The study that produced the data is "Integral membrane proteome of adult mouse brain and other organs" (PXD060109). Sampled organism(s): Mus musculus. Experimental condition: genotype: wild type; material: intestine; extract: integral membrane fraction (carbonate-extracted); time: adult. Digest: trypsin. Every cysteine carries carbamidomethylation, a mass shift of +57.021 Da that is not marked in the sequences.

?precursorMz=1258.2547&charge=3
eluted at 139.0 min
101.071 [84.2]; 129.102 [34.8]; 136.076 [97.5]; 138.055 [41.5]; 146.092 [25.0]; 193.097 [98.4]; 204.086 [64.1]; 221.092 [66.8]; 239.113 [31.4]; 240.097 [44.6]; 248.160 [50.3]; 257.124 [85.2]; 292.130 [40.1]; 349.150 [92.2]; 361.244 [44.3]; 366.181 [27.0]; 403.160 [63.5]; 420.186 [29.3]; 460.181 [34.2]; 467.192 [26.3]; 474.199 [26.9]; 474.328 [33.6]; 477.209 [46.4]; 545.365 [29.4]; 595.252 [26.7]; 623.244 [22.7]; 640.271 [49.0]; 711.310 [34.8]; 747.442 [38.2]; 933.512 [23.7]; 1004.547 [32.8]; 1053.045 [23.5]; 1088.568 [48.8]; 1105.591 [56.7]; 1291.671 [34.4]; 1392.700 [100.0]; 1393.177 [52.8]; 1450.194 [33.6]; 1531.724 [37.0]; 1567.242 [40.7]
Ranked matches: {"GYQQYAYDGCDYIALNEDLKTWTAADMAALITK": 0.99}
Modified residues: only the fixed ones; Formula: C168H250N40O55S2; Calculated monoisotopic mass: 3771.7437 Da; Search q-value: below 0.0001; Precursor neutral mass: 3771.742 Da
Fragment annotation:
101.071 → imm. Q
129.102 → y1-H2O
136.076 → imm. Y
193.097 → a2
221.092 → b2
248.160 → y2
257.124 → internal QQ
292.130 → internal YQ
349.150 → b3
361.244 → y3
420.186 → internal YQQ
460.181 → b4-NH3
474.328 → y4
477.209 → b4
545.365 → y5
623.244 → b5-NH3
640.271 → b5
711.310 → b6
747.442 → y7
933.512 → y9
1004.547 → y10
1053.045 → y19²⁺
1088.568 → y20²⁺
1105.591 → y11
1291.671 → y12
1450.194 → y26²⁺
1531.724 → y27²⁺
1567.242 → y28²⁺